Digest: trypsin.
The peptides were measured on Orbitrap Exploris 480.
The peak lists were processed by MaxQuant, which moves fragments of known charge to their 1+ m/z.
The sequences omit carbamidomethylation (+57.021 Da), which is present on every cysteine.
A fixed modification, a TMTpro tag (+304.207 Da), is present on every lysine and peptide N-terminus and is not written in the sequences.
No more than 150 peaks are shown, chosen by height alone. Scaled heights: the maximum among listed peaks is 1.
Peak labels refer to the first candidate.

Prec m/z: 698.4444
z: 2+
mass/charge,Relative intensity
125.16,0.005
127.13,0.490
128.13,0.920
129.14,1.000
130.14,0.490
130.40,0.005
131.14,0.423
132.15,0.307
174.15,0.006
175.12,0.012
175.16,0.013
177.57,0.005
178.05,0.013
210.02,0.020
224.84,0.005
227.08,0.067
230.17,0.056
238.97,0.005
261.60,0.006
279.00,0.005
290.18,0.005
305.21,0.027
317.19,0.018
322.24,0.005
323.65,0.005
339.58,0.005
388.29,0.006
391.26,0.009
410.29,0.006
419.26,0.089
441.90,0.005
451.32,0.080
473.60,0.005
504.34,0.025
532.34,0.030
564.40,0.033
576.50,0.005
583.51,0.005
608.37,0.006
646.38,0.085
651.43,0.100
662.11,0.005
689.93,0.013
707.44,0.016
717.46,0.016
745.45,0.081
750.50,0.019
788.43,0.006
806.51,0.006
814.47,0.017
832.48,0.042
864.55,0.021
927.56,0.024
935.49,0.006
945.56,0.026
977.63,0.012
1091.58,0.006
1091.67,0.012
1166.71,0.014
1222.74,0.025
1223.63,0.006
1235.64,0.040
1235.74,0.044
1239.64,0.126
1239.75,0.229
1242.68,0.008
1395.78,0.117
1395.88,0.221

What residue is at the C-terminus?
K, lysine.

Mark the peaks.
* 127.13 = reporter
* 128.13 = reporter
* 129.14 = reporter
* 130.14 = reporter
* 131.14 = reporter
* 132.15 = reporter
* 305.21 = cleaved tag
* 391.26 = a1
* 419.26 = b1
* 451.32 = y1
* 504.34 = a2
* 532.34 = b2
* 564.40 = y2
* 646.38 = b3
* 651.43 = y3
* 689.93 = p-NH3^2
* 717.46 = a4
* 745.45 = b4
* 750.50 = y4
* 814.47 = b5-H2O
* 832.48 = b5
* 864.55 = y5
* 927.56 = b6-H2O
* 945.56 = b6
* 977.63 = y6
* 1395.88 = p

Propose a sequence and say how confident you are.
NINVSIK
Probability correct: 99%

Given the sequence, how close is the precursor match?
The theoretical value, m/z 698.4444, yields a relative error of 0.0 ppm.

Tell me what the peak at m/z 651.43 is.
The annotation at m/z 651.43 is y3, which stands for the last 3 residues (SIK), charge 1+.

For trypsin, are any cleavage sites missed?
No site was missed.